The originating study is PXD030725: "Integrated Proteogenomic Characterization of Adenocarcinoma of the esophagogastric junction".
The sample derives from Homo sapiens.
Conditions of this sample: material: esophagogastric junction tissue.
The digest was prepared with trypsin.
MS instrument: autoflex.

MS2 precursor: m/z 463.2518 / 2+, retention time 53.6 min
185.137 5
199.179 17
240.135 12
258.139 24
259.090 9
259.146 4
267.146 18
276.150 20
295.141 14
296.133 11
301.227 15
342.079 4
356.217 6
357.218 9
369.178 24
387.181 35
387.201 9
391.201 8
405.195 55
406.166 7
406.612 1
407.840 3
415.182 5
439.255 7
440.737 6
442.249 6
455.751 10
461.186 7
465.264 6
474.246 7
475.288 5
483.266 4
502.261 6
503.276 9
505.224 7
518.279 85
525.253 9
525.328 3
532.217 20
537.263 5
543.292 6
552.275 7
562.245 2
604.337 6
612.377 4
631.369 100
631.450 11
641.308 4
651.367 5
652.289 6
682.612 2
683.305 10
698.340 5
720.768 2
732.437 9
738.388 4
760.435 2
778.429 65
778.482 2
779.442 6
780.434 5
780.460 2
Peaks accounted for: 631.369: y5, 518.279: y4, 778.429: y6, 405.195: y3, 387.181: y3-H2O, 258.139: y2-H2O, 276.150: y2, 267.146: a2, 295.141: b2, 259.090: int. EE, 356.217: int. LIE
Putative peptide: FFLIEEK
Certainty: high, 99%
Chemical formula: C46H68N8O12
Theoretical neutral mass: 924.4957 Da
Precursor error: -7.1 ppm
Intensity explained: 55%
Backbone bonds with an ion: 5 of 6
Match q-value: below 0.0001
From protein: Transformation/transcription domain-associated protein (TRRAP, Q9Y4A5)
Protein positions: 3458-3464
Organism: Homo sapiens